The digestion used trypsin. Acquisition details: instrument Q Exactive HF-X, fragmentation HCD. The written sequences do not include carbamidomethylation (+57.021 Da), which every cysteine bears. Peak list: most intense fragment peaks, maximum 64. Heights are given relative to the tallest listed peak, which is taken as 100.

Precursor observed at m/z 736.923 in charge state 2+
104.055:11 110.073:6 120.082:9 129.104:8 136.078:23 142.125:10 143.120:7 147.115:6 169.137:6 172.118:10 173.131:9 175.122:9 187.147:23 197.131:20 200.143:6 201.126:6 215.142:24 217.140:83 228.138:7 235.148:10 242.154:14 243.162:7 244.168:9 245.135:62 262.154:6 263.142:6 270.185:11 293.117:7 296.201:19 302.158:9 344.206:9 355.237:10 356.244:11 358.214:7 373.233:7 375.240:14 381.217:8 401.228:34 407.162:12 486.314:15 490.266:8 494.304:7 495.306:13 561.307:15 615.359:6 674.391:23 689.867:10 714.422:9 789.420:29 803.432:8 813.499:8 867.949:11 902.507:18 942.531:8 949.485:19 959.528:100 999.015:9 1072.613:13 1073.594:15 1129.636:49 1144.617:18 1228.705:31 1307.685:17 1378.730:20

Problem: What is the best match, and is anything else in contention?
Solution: MIVGIGLDIADISR (99%)

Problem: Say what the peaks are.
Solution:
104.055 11 M immonium
110.073 6 unassigned
120.082 9 unassigned
129.104 8 unassigned
136.078 23 unassigned
142.125 10 unassigned
143.120 7 unassigned
147.115 6 unassigned
169.137 6 unassigned
172.118 10 unassigned
173.131 9 internal IS-28
175.122 9 y1
187.147 23 unassigned
197.131 20 unassigned
200.143 6 unassigned
201.126 6 internal IS
215.142 24 unassigned
217.140 83 a2
228.138 7 internal GIG
235.148 10 unassigned
242.154 14 unassigned
243.162 7 unassigned
244.168 9 unassigned
245.135 62 b2
262.154 6 y2
263.142 6 unassigned
270.185 11 internal IVG
293.117 7 unassigned
296.201 19 unassigned
302.158 9 unassigned
344.206 9 b3
355.237 10 unassigned
356.244 11 unassigned
358.214 7 y3-17
373.233 7 a4
375.240 14 y3
381.217 8 unassigned
401.228 34 b4
407.162 12 unassigned
486.314 15 unassigned
490.266 8 y4
494.304 7 unassigned
495.306 13 unassigned
561.307 15 y5
615.359 6 unassigned
674.391 23 y6
689.867 10 unassigned
714.422 9 unassigned
789.420 29 y7
803.432 8 unassigned
813.499 8 unassigned
867.949 11 unassigned
902.507 18 y8
942.531 8 unassigned
949.485 19 unassigned
959.528 100 y9
999.015 9 unassigned
1072.613 13 y10
1073.594 15 unassigned
1129.636 49 y11
1144.617 18 unassigned
1228.705 31 y12
1307.685 17 unassigned
1378.730 20 unassigned
Looks chimeric with: LTVYENIAYAMEVVEKNPK, charge 3, m/z 737.72; its peaks: 147.115 y1, 215.142 b2, 244.168 y2, 486.314 y4, 615.359 y5, 714.422 y6, 813.499 y7, 1144.617 y10, 1307.685 y11, 1378.730 y12